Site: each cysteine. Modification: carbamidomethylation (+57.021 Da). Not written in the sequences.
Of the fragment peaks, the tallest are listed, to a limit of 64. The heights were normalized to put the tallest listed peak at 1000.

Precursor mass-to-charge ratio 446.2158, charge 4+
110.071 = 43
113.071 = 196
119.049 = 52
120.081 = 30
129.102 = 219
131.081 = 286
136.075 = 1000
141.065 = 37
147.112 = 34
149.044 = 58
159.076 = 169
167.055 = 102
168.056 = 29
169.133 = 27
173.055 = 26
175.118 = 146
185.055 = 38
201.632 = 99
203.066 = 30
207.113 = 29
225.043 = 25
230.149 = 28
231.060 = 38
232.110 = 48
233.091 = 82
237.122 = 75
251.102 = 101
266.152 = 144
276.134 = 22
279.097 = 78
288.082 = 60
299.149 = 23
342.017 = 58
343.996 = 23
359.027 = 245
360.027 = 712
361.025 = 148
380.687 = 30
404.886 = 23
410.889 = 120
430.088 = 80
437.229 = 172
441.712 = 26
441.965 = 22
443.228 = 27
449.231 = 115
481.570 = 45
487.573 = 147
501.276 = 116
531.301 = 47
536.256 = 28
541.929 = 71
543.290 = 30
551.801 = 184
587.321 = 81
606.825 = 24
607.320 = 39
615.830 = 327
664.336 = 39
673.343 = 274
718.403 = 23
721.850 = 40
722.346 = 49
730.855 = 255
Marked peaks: y1 (175.12), y3(2+) (201.63), y4 (531.30), y4(2+) (266.15), y6(2+) (380.69), y7(2+) (437.23), y8(2+) (501.28), y9(2+) (551.80), y10(2+) (587.32), y11(2+) (615.83), y11(3+) (410.89), y12(2+) (673.34), y12(3+) (449.23), y13(2+) (730.86), y13(3+) (487.57), y14(3+) (541.93), b2 (159.08), y9-NH3(2+) (543.29), y11-H2O(2+) (606.83), y11-NH3(2+) (607.32), y12-H2O(2+) (664.34), y13-H2O(2+) (721.85), y13-NH3(2+) (722.35), b2-H2O (141.07), a2 (131.08), precursor-H2O(4+) (441.71), internal-DG (173.06), internal-DD-CO (203.07), internal-TK (230.15), internal-DD (231.06), internal-YD-CO (251.10), internal-YD (279.10), internal-DDG (288.08), Y immonium (136.08), precursor-H2O(4+)+i (441.97)
Peptide: GTYDDGATKLNDEARR
Estimated probability: 99%
Mods: none; Calculated monoisotopic mass: 1780.8340 Da; Share of listed intensity explained: 64%; Backbone bonds with an ion: 12 of 15; Protein match: Protein FAM3C (FAM3C, Q92520); Residues: 148-163; Measured neutral mass: 1780.834 Da; Order taken from the database: G1-T2, N11-D12, A14-R15

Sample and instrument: Organism: Homo sapiens. Experimental condition: material: urine; clinical group: healthy; extract: protein fraction (ultrafiltration retentate, digested); fraction: fraction 7-9; method: LC-MS/MS, Q Exactive. Fragment ions were generated by HCD.